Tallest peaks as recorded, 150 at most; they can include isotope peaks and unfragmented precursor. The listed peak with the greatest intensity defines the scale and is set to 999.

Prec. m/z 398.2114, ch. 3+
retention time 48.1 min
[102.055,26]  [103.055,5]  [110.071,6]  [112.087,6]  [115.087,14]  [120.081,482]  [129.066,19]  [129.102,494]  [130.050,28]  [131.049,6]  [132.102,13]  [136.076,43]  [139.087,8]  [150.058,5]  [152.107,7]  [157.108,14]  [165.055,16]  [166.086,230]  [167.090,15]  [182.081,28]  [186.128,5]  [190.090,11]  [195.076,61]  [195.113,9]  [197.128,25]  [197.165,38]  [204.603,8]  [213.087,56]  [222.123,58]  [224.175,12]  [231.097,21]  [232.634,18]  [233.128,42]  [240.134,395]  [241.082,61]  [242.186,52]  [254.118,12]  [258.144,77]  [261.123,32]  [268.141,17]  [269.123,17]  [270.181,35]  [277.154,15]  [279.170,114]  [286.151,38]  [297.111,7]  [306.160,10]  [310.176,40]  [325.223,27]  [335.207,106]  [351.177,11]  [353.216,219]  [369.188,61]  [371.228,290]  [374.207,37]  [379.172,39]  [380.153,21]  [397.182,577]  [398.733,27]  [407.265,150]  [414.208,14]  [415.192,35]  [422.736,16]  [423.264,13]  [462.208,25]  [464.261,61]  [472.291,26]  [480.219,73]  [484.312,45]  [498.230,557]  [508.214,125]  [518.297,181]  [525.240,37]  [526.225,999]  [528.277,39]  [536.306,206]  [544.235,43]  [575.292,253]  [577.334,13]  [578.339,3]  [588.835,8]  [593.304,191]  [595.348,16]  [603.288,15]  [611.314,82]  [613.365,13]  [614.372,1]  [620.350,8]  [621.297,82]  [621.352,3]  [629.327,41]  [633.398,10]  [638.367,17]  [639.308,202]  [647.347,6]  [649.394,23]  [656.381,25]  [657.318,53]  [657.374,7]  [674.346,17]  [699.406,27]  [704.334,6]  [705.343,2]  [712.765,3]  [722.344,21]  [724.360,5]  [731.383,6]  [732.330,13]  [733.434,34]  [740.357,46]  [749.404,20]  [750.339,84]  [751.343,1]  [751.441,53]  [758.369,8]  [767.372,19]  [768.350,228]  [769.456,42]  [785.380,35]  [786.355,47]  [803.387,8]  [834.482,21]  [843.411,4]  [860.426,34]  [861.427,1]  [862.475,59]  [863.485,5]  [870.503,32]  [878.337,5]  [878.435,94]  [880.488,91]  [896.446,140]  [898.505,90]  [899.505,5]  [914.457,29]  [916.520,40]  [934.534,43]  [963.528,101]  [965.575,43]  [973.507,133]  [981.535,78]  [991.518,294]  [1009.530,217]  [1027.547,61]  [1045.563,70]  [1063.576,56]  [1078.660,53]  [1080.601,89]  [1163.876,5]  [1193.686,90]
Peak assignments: 166.086 [y(1)+ +F] | 279.170 [y(2)+ +L] | 407.265 [y(3)+ +K] | 536.306 [y(4)+ +E] | 649.394 [y(5)+ +L] | 934.534 [y(7)+ +RE] | 1063.576 [y(8)+ +E] | 415.192 [b(3)+ +EER] | 544.235 [b(4)+ +E] | 657.318 [b(5)+ +L] | 786.355 [b(6)+ +E] | 914.457 [b(7)+ +K] | 1027.547 [b(8)+ +L] | 518.297 [y(4)-H2O+] | 916.520 [y(7)-H2O+] | 1045.563 [y(8)-H2O+] | 241.082 [b(2)-H2O+] | 526.225 [b(4)-H2O+] | 639.308 [b(5)-H2O+] | 768.350 [b(6)-H2O+] | 896.446 [b(7)-H2O+] | 1009.530 [b(8)-H2O+] | 102.055 [a(1)+] | 231.097 [a(2)+] | 629.327 [a(5)+] | 758.369 [a(6)+] | 353.216 [internal LEK-H2O] | 371.228 [internal LEK] | 484.312 [internal LEKL] | 528.277 [internal EREL] | 112.087 [imm R-NH3] | 120.081 [imm F] | 167.090 [y(1)+ isotope]
Proposed peptide: EERELEKLF (99%)
Mods: none | Chemical formula: C53H85N13O18 | Calculated mass: 1191.6136 Da | Bond coverage: 8 of 8 | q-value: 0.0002 | Measured neutral mass: 1191.612 Da | Stretches of unproven order: none

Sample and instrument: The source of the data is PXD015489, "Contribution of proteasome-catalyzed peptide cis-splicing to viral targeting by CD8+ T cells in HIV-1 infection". Sample from Homo sapiens. The sample: strain: C8166; material: T cell line cells; treatment: uninfected; extract: HLA class I-bound peptides (W6/32 immunoprecipitation). Which protease was used? None; the peptides were measured undigested. The instrument in this experiment was Orbitrap Fusion Lumos.